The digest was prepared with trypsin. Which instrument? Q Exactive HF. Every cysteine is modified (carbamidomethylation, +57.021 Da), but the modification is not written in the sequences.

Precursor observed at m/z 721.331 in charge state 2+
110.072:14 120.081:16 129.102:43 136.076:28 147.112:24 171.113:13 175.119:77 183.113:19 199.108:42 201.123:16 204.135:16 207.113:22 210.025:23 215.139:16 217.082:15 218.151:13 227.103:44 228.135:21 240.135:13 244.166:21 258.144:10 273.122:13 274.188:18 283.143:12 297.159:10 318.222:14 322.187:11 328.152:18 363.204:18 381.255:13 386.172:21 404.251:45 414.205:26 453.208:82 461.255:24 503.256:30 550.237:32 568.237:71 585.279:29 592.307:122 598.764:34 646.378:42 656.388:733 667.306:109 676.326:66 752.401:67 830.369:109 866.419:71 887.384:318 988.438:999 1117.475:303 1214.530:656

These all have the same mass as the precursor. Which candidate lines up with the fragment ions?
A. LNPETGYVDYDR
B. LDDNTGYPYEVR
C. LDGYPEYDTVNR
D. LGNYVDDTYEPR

A. A count of matched b and y ions gives 10 for A, 2 for B, 1 for C and 2 for D.

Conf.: 99%
What each peak is: 988.438 y8 | 1214.530 y10 | 887.384 y7 | 1117.475 y9 | 667.306 y5 | 830.369 y6 | 453.208 y3 | 175.119 y1 | 568.237 y4 | 227.103 int(PE) | 199.108 int(PE-CO) | 598.764 y10-H2O 2+ | 550.237 y9-H2O 2+ | 136.076 imm Y | 228.135 b2 | 328.152 int(PET) | 273.122 y2-NH3